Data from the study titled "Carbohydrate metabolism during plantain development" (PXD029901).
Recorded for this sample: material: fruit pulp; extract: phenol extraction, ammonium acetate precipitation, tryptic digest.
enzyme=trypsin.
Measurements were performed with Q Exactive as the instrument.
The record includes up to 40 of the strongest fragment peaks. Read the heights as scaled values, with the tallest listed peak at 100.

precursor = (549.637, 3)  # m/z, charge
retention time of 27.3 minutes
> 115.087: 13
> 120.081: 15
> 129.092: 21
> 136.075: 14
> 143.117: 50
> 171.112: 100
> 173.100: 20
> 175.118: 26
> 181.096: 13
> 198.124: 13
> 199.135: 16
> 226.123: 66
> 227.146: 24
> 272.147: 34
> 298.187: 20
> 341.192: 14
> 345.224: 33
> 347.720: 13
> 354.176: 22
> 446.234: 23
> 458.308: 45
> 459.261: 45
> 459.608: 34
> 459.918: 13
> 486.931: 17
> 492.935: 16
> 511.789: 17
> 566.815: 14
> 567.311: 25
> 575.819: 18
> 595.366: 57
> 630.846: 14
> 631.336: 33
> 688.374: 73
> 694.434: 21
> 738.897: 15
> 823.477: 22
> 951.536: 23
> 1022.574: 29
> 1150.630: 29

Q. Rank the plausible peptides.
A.
#1 VATPQQAQEVHLAVR (prob. 0.99)

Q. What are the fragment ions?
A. 143.117 is a2, 171.112 is b2, 175.118 is y1, 298.187 is y5^2, 345.224 is y3, 347.720 is y6^2, 354.176 is internal-PQQ, 458.308 is y4, 492.935 is y13^3, 511.789 is y9^2, 566.815 is y10-18^2, 567.311 is y10-17^2, 575.819 is y10^2, 595.366 is y5, 630.846 is y11-18^2, 631.336 is y11-17^2, 688.374 is y12^2, 694.434 is y6, 738.897 is y13^2, 823.477 is y7, 951.536 is y8, 1022.574 is y9, 1150.630 is y10